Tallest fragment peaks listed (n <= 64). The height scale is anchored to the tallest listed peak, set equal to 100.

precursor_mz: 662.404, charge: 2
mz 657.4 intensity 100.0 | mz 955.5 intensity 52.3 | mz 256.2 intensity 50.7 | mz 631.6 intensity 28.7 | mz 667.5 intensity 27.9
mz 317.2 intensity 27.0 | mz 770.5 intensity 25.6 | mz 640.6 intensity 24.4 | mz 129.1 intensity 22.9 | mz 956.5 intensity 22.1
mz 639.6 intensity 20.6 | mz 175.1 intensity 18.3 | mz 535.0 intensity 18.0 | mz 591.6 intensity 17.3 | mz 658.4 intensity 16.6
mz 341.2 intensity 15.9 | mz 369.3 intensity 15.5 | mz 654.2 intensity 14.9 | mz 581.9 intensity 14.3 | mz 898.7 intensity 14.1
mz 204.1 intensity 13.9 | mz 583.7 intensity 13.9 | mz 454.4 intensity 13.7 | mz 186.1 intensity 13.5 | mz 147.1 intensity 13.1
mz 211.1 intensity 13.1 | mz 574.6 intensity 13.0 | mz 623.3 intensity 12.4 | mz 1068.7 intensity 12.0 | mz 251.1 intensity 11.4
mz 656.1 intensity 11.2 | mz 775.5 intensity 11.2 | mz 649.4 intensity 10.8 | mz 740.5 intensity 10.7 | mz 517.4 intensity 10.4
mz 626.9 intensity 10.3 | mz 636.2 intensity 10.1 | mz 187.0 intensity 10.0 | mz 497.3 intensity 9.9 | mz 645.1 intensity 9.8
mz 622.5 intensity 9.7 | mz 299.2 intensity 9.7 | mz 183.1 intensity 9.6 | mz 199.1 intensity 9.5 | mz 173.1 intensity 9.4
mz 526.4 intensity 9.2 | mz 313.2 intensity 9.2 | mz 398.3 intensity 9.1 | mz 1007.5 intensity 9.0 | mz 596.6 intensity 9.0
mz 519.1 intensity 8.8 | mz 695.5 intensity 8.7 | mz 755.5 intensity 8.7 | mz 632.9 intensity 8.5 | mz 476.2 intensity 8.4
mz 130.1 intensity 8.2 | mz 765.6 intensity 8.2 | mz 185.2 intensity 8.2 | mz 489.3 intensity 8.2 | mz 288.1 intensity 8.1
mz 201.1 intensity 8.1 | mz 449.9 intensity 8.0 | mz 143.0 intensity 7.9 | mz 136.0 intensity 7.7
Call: AALLGKIPAGDLGK
Match confidence: 99%
Theoretical neutral mass: 1322.7922 Da; Bond coverage: 11 of 13; Precursor neutral mass: 1322.793 Da; Order not fixed by the main ion series: P8-A9, G10-D11
Fragment matches:
mz 657.4 intensity 100.0 [y7] | mz 955.5 intensity 52.3 [y10] | mz 256.2 intensity 50.7 [b3] | mz 631.6 intensity 28.7 [?] | mz 667.5 intensity 27.9 [b7]
mz 317.2 intensity 27.0 [y3] | mz 770.5 intensity 25.6 [y8] | mz 640.6 intensity 24.4 [?] | mz 129.1 intensity 22.9 [y1-H2O] | mz 956.5 intensity 22.1 [y10 isotope]
mz 639.6 intensity 20.6 [?] | mz 175.1 intensity 18.3 [?] | mz 535.0 intensity 18.0 [y11^2+] | mz 591.6 intensity 17.3 [y12^2+] | mz 658.4 intensity 16.6 [y7 isotope]
mz 341.2 intensity 15.9 [a4] | mz 369.3 intensity 15.5 [b4] | mz 654.2 intensity 14.9 [?] | mz 581.9 intensity 14.3 [?] | mz 898.7 intensity 14.1 [?]
mz 204.1 intensity 13.9 [y2] | mz 583.7 intensity 13.9 [?] | mz 454.4 intensity 13.7 [?] | mz 186.1 intensity 13.5 [y2-H2O] | mz 147.1 intensity 13.1 [y1]
mz 211.1 intensity 13.1 [?] | mz 574.6 intensity 13.0 [?] | mz 623.3 intensity 12.4 [?] | mz 1068.7 intensity 12.0 [y11] | mz 251.1 intensity 11.4 [?]
mz 656.1 intensity 11.2 [?] | mz 775.5 intensity 11.2 [?] | mz 649.4 intensity 10.8 [b7-H2O] | mz 740.5 intensity 10.7 [?] | mz 517.4 intensity 10.4 [?]
mz 626.9 intensity 10.3 [y13^2+] | mz 636.2 intensity 10.1 [?] | mz 187.0 intensity 10.0 [?] | mz 497.3 intensity 9.9 [?] | mz 645.1 intensity 9.8 [?]
mz 622.5 intensity 9.7 [?] | mz 299.2 intensity 9.7 [y3-H2O] | mz 183.1 intensity 9.6 [?] | mz 199.1 intensity 9.5 [?] | mz 173.1 intensity 9.4 [?]
mz 526.4 intensity 9.2 [a6] | mz 313.2 intensity 9.2 [?] | mz 398.3 intensity 9.1 [a5] | mz 1007.5 intensity 9.0 [?] | mz 596.6 intensity 9.0 [?]
mz 519.1 intensity 8.8 [?] | mz 695.5 intensity 8.7 [?] | mz 755.5 intensity 8.7 [?] | mz 632.9 intensity 8.5 [?] | mz 476.2 intensity 8.4 [?]
mz 130.1 intensity 8.2 [?] | mz 765.6 intensity 8.2 [?] | mz 185.2 intensity 8.2 [?] | mz 489.3 intensity 8.2 [y5] | mz 288.1 intensity 8.1 [?]
mz 201.1 intensity 8.1 [?] | mz 449.9 intensity 8.0 [y9^2+] | mz 143.0 intensity 7.9 [b2] | mz 136.0 intensity 7.7 [?]

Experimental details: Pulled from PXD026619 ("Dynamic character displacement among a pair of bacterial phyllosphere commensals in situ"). The study covers Rhizobium sp. Leaf68 and Sphingomonas sp. Leaf257. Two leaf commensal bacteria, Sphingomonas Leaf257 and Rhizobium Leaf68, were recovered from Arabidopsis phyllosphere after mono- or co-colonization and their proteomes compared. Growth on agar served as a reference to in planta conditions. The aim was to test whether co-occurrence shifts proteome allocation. The digesting enzyme was trypsin. Fragment spectra were generated by HCD and measured on Orbitrap Fusion. MS2 resolution: low (0.5 m/z tolerance).